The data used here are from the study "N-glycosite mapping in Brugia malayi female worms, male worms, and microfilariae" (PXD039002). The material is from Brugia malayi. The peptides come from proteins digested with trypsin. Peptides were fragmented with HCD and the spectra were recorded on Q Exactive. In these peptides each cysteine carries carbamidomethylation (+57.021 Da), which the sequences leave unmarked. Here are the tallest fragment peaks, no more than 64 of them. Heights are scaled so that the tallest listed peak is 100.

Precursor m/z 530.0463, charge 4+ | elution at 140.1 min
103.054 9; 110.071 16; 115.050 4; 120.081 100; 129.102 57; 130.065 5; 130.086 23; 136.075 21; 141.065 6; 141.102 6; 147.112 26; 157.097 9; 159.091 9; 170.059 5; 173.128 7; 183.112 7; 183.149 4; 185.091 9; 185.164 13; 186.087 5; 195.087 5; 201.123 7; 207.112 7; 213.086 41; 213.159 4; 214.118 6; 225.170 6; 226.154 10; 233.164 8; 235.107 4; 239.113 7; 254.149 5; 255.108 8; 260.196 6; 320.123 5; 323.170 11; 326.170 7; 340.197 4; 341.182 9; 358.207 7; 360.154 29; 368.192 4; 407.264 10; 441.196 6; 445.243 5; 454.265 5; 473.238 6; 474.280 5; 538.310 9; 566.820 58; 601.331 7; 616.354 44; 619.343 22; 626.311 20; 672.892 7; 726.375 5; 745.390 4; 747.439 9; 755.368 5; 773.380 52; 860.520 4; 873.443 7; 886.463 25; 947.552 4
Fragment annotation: 115.05 (GG internal), 120.08 (imm(F)), 129.10 (y1-H2O), 130.09 (y1-NH3), 147.11 (y1), 157.10 (VG internal), 173.13 (SL-CO internal), 183.11 (SL-H2O internal), 185.09 (PD-CO internal), 185.16 (LV-CO internal), 186.09 (GGA internal), 201.12 (SL internal), 213.09 (PD internal), 213.16 (LV internal), 214.12 (VGG internal), 226.15 (b2), 260.20 (y2), 320.12 (DGF internal), 323.17 (b3-H2O), 326.17 (PDI internal), 341.18 (b3), 360.15 (PDF internal), 407.26 (y3), 441.20 (PDID internal), 454.27 (b4), 473.24 (PDFI internal), 474.28 (y8++), 538.31 (y10++), 566.82 (y11++), 601.33 (y5-H2O), 616.35 (y12++), 619.34 (y5), 626.31 (b6), 672.89 (y13++), 745.39 (a7), 747.44 (y6), 755.37 (b7-H2O), 773.38 (b7), 860.52 (y7), 886.46 (b8), 947.55 (y8)
Possible peptides:
1. KPDIDGFLVGGASLKPDFIK (prob. 0.99)
Mods: none
Elemental formula: C99H157N23O28
Calculated mass: 2116.1568 Da
Backbone bonds with an ion: 15 of 19
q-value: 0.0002
Taxon: Brugia malayi
Measured neutral mass: 2116.156 Da
Residues the ladder does not order: K1-P2, D5-G6, G11-A12, P16-D17